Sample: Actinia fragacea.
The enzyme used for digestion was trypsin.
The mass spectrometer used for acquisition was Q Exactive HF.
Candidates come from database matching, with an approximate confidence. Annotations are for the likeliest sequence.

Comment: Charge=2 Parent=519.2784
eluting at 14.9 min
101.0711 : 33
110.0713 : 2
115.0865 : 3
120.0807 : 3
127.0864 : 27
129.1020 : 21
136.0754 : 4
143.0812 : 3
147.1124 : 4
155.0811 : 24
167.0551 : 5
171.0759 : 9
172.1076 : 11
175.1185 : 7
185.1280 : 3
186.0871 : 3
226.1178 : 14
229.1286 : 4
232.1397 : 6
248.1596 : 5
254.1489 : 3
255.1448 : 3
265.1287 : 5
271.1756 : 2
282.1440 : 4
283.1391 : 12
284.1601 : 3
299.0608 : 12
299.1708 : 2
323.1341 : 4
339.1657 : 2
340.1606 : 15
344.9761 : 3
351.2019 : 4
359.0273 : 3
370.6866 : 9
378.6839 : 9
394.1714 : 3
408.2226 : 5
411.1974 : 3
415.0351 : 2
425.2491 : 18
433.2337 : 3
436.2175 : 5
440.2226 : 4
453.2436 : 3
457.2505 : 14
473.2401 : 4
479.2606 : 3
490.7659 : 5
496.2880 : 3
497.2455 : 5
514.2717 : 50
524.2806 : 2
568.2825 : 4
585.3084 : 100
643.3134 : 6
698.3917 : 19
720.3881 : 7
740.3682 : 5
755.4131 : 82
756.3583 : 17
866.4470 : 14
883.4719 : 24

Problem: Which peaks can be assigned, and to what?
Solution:
175.12	y1
232.14	y2
457.25	y4
514.27	y5
585.31	y6
698.39	y7
755.41	y8
883.47	y9
490.77	y10++
155.08	b2
283.14	b3
340.16	b4
453.24	b5
524.28	b6
440.22	y4-NH3
497.25	y5-NH3
568.28	y6-NH3
866.45	y9-NH3
265.13	b3-H2O
323.13	b4-NH3
436.22	b5-NH3
127.09	a2
255.14	a3
425.25	a5
496.29	a6
185.13	internal-IA
186.09	internal-QG
226.12	internal-PQ
299.17	internal-QGI
101.07	immonium Q

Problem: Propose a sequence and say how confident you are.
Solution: {"GPQGIAGPQGR": "99%"}

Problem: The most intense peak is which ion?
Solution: m/z 585.3084 = y6; the last 6 residues (AGPQGR), charge 1+.

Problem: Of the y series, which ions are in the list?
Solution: y1, y2, y4, y5, y6, y7, y8, y9 and y10.